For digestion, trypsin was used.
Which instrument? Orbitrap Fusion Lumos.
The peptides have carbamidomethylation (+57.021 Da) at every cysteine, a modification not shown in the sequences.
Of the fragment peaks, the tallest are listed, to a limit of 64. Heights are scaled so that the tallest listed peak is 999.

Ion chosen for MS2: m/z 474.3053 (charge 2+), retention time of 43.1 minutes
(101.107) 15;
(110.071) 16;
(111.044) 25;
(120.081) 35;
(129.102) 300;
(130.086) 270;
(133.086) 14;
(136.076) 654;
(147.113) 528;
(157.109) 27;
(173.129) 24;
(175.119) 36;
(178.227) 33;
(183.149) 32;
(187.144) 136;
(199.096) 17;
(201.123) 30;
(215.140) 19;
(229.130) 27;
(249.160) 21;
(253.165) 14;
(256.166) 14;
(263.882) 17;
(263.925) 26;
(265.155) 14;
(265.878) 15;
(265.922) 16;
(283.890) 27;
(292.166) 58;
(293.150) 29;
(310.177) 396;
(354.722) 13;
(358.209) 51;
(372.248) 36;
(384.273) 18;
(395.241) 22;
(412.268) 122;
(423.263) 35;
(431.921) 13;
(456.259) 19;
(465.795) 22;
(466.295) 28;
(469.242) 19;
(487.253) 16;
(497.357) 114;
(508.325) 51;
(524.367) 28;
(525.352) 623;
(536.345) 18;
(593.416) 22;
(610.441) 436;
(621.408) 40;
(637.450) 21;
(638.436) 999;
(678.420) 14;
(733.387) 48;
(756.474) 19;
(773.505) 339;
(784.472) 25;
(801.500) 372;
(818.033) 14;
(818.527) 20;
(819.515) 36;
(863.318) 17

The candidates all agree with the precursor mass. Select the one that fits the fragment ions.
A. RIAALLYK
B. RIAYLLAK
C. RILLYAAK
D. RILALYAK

Select A (RIAALLYK).

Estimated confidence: 0.99
Annotation: 638.436 is b6+, 136.076 is imm(Y), 525.352 is b5+, 147.113 is y1+, 610.441 is a6+, 310.177 is y2+, 801.500 is b7+, 773.505 is a7+, 129.102 is y1-H2O+, 130.086 is y1-NH3+, 412.268 is b4+, 497.357 is a5+, 292.166 is y2-H2O+, 508.325 is b5-NH3+, 621.408 is b6-NH3+, 423.263 is y3+, 293.150 is y2-NH3+, 784.472 is b7-NH3+, 465.795 is precursor-NH3++, 395.241 is b4-NH3+, 384.273 is a4+, 536.345 is y4+, 101.107 is imm(K), 256.166 is internal IAA, 253.165 is b2-NH3+, 678.420 is y6+